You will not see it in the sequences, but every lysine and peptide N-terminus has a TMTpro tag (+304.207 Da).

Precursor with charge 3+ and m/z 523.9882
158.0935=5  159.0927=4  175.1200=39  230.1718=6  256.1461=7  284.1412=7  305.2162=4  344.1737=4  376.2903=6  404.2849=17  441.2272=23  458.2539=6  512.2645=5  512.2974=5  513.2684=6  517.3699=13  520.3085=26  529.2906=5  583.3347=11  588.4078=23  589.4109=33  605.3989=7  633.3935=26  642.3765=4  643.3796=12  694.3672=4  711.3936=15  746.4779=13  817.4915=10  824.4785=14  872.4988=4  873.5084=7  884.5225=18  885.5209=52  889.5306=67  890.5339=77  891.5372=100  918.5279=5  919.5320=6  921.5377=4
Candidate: TNLLLQAHLSR, probability 99%
PTMs: only the fixed ones
Calculated monoisotopic mass: 1568.9323 Da
Species: Mus musculus
Neutral mass: 1568.943 Da
Order not shown by the fragments: T1-N2, H8-S10
Explained peaks:
158.0935=5[y1-17]  159.0927=4[n/a]  175.1200=39[y1]  230.1718=6[n/a]  256.1461=7[n/a]  284.1412=7[n/a]  305.2162=4[cleaved tag]  344.1737=4[n/a]  376.2903=6[n/a]  404.2849=17[n/a]  441.2272=23[n/a]  458.2539=6[n/a]  512.2645=5[n/a]  512.2974=5[y4]  513.2684=6[n/a]  517.3699=13[n/a]  520.3085=26[b2]  529.2906=5[n/a]  583.3347=11[y5]  588.4078=23[n/a]  589.4109=33[n/a]  605.3989=7[a3]  633.3935=26[b3]  642.3765=4[n/a]  643.3796=12[n/a]  694.3672=4[y6-17]  711.3936=15[y6]  746.4779=13[b4]  817.4915=10[n/a]  824.4785=14[y7]  872.4988=4[n/a]  873.5084=7[n/a]  884.5225=18[n/a]  885.5209=52[n/a]  889.5306=67[n/a]  890.5339=77[n/a]  891.5372=100[n/a]  918.5279=5[n/a]  919.5320=6[n/a]  921.5377=4[n/a]

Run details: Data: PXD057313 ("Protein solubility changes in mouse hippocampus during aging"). Sample source (organism): Mus musculus. The sample: run type: fraction series; material: hippocampus; fraction: 15. Enzyme used for proteolysis: trypsin. MS instrument: Orbitrap Exploris 480 | fragmentation: HCD.